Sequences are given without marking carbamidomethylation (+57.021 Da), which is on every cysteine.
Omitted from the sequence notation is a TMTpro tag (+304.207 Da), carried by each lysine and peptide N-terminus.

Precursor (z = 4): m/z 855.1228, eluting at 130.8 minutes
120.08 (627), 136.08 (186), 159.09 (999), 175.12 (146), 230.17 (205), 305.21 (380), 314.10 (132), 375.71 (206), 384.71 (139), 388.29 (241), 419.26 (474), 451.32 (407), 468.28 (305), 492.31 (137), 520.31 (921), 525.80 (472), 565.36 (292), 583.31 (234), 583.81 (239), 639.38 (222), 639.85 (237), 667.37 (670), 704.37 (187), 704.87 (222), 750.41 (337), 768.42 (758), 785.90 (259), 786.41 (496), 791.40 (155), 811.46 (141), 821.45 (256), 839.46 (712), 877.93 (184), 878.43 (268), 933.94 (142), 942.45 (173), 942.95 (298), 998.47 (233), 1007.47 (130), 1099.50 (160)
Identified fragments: 451.32 = y(1), 565.36 = y(2), 468.28 = y(5)²⁺, 525.80 = y(6)²⁺, 583.31 = y(7)²⁺, 639.85 = y(8)²⁺, 704.37 = y(9)²⁺, 785.90 = y(10)²⁺, 419.26 = b(1), 520.31 = b(2), 667.37 = b(3), 768.42 = b(4), 839.46 = b(5), 877.93 = y(12)-H3PO4²⁺, 942.45 = y(13)-H3PO4²⁺, 750.41 = b(4)-H2O, 821.45 = b(5)-H2O, 492.31 = a(2), 639.38 = a(3), 811.46 = a(5), 120.08 = imm F, 136.08 = imm Y, 159.09 = imm W, 305.21 = tag ion, 583.81 = y(7)²⁺ iso1, 704.87 = y(9)²⁺ iso1, 878.43 = y(12)-H3PO4²⁺ iso1, 942.95 = y(13)-H3PO4²⁺ iso1
Suggested sequence: NTFTAWS[Phospho]DEES[Phospho]DYEIDDRDVNK
Assignment confidence: confident, 99%
Modified residues: phosphorylation on S7 and phosphorylation on S11 | Theoretical neutral mass: 3416.4620 Da | Precursor error: +0.0 ppm | Explained intensity: 82% | Bond coverage: 13 of 21 | From protein: La-related protein 1 (LARP1, Q6PKG0) | Position in protein: 621-642

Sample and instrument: Sample source (organism): Homo sapiens. The sample: material: cortical organoids. Proteins were digested with trypsin. MS instrument: Orbitrap Fusion Lumos | fragmentation: HCD.